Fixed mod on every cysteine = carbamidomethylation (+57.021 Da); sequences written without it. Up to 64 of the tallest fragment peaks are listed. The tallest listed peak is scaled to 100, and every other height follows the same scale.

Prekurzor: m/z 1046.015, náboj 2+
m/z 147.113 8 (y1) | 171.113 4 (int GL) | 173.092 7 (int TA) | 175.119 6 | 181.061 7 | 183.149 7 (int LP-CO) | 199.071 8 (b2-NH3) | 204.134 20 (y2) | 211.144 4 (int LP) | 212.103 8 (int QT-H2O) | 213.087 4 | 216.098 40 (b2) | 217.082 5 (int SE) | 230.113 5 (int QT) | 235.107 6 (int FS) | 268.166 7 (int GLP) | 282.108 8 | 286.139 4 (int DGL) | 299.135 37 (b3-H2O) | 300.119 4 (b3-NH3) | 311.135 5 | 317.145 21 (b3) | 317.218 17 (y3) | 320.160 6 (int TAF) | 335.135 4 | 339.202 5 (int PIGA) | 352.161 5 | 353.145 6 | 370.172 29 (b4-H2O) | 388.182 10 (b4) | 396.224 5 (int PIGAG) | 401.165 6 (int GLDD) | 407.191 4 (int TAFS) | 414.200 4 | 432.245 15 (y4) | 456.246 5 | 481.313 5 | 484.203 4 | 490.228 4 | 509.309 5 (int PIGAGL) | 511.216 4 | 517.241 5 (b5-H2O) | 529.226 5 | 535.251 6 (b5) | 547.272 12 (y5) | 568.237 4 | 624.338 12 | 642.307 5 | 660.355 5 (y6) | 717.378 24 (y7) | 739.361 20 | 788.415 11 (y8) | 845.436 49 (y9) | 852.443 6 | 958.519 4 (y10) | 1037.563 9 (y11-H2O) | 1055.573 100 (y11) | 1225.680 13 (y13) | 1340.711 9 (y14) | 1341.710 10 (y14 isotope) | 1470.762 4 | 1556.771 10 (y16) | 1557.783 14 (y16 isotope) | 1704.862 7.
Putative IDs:
#1 SQTAFSEDGLPIGAGLDDLGK | 99%
Mods: none
Formula: C90H143N23O34
Calculated mass: 2090.0168 Da
Explained intensity: 81%
Residues the ladder does not order: S1-Q2, S6-E7, G9-L10

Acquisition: Proteins were digested with trypsin. Tandem mass spectra were obtained on Q Exactive by means of HCD fragmentation.